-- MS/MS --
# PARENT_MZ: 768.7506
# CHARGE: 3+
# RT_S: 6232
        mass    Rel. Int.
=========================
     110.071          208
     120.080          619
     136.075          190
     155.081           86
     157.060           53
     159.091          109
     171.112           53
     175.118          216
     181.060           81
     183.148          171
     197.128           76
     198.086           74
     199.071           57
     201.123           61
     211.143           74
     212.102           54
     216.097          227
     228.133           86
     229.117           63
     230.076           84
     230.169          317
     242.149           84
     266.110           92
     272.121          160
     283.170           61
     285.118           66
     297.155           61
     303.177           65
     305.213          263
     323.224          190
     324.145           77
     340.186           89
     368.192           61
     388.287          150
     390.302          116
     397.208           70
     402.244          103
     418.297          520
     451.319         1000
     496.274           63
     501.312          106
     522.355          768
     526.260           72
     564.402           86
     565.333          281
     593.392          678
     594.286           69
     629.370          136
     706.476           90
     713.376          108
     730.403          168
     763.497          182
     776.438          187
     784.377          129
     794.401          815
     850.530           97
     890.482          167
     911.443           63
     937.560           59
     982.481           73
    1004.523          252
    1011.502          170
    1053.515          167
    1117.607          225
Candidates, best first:
#1 SQGPLEVAEAAVSQSSGLAAK[TMTpro] (secure, 99%)
Matched intensity: 37% | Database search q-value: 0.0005 | Precursor neutral mass: 2303.230 Da
What each peak is: 198.086 -> b2-H2O+; 199.071 -> b2-NH3+; 216.097 -> b2+; 242.149 -> int. AAV; 272.121 -> int. AEA; 305.213 -> whole tag; 340.186 -> int. PLE; 397.208 -> int. GPLE; 451.319 -> y1+; 522.355 -> y2+; 593.392 -> y3+; 594.286 -> b6-H2O+; 706.476 -> y4+; 763.497 -> y5+; 850.530 -> y6+; 911.443 -> b9+; 937.560 -> y7+; 982.481 -> b10+; 1053.515 -> b11+

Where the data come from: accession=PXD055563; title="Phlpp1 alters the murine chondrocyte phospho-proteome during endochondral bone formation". In terms of species, the sample is from Mus musculus. Experimental condition: material: chondrocytes; extract: total protein (unenriched); fraction: 11. Digestion enzyme: trypsin. Analysis was carried out on Orbitrap Fusion Lumos.